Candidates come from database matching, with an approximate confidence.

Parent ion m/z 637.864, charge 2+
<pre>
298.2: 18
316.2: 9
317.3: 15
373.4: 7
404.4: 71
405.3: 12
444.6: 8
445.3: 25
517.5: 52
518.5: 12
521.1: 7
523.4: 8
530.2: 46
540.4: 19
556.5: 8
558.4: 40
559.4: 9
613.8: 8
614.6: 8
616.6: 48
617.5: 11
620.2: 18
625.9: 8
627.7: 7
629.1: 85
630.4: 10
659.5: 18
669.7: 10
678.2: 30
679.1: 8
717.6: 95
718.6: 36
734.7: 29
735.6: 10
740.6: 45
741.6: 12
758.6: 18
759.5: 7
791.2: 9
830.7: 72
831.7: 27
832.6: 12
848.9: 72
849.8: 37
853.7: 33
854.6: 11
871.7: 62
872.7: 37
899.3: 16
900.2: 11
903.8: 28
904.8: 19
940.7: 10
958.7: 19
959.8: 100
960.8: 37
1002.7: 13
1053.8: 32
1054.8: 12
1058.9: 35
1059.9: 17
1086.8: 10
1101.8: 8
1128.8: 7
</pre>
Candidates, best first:
- DTVELTVISIGK	0.99
Mods: none | Formula: C56H99N13O20 | Bond coverage: 9 of 11 | Neutral mass: 1273.713 Da | Order taken from the database: D1-T2, I10-G11
Peaks accounted for: 959.8 = y9; 717.6 = y7; 629.1 = parent-H2O^2; 830.7 = y8; 404.4 = y4; 871.7 = b8; 517.5 = y5; 616.6 = y6; 530.2 = y10^2; 740.6 = b7-H2O; 558.4 = b5; 872.7 = b8+i; 960.8 = y9+i; 718.6 = y7+i; 1058.9 = y10; 1053.8 = b10-H2O; 831.7 = y8+i; 445.3 = b4; 540.4 = b5-H2O; 958.7 = b9; 758.6 = b7; 659.5 = b6; 1059.9 = y10+i; 317.3 = y3; 405.3 = y4+i; 1054.8 = b10-H2O+i; 518.5 = y5+i; 741.6 = b7-H2O+i; 617.5 = y6+i; 940.7 = b9-H2O; 316.2 = b3; 559.4 = b5+i; 759.5 = b7+i; 1128.8 = b11; 521.1 = y10-H2O^2

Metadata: The sample is from Selaginella moellendorffii. Digest: trypsin. Data acquired on Orbitrap Fusion Lumos. Fragment m/z values are accurate only to about 0.5.